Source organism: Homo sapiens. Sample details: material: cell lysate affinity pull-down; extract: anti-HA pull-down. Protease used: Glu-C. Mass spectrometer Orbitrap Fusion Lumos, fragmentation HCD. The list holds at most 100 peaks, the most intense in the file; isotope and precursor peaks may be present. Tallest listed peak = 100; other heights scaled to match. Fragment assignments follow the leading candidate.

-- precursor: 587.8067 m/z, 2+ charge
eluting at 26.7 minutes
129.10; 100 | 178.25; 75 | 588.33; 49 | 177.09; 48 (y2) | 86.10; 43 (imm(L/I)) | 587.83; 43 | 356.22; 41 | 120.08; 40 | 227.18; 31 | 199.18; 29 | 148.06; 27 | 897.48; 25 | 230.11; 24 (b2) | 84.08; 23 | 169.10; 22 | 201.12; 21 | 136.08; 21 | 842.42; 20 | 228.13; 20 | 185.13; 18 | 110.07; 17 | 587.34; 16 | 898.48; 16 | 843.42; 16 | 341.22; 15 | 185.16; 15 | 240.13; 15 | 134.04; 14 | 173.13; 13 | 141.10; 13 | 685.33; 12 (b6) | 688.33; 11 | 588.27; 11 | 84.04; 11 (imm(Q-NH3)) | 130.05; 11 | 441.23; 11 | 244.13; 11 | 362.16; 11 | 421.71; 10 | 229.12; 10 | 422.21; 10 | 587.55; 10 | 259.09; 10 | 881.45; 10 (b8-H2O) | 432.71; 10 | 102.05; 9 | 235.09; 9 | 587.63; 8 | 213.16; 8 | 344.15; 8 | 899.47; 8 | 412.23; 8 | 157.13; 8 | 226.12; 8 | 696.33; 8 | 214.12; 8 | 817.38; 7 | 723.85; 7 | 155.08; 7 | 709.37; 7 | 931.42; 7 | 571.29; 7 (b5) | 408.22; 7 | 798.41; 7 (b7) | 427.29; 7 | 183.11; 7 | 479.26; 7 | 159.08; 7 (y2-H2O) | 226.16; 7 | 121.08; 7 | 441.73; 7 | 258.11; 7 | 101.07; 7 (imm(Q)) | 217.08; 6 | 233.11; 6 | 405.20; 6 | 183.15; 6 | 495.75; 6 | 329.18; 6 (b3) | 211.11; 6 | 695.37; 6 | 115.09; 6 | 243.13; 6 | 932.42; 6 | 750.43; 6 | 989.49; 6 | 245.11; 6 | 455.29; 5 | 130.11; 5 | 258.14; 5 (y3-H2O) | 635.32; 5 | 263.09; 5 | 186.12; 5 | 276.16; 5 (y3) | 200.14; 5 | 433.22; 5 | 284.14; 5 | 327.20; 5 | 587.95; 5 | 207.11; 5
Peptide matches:
1. TQVNQNITVTG (0.98)
Molecular formula: C48H83N15O19
Calculated monoisotopic mass: 1173.5990 Da
Mass error: -0.1 ppm
Share of listed intensity explained: 14%
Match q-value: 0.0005
Order not shown by the fragments: T1-Q2, N4-Q5, T10-G11